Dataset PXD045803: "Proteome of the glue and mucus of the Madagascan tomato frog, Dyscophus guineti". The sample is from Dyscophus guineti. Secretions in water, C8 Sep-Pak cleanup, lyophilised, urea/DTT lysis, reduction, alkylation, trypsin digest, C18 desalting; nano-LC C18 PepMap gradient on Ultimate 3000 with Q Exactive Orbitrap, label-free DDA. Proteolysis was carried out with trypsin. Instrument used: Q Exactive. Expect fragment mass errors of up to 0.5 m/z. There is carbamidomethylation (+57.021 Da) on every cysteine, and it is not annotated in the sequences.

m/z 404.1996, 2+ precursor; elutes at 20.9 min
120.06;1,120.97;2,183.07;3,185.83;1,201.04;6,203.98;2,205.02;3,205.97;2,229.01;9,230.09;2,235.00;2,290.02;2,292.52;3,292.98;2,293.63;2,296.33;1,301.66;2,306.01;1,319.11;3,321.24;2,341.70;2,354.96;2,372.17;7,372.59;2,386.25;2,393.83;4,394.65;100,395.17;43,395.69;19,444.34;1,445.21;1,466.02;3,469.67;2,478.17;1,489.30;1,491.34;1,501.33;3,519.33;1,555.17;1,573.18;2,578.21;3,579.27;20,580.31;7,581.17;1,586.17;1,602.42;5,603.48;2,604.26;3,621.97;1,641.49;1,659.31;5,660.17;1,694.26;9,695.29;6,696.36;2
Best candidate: IDLM(ox)N(deam)GK - 0.98
PTMs: oxidation on M4 and deamidation on N5
Precursor error: +0.3 ppm
Bond coverage: 4 of 6
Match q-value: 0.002
Source protein: Galectin (A0AAU7BBE0)
Location: 46-52
Order taken from the database: L3-M4, G6-K7
Marked peaks: parent-H2O 2+ at 395.17, y_5 at 579.27, y_6 at 694.26, b_2 at 229.01, y_5 13C at 580.31, a_2 at 201.04, y_3 at 319.11, b_5 at 604.26, y_2 at 203.98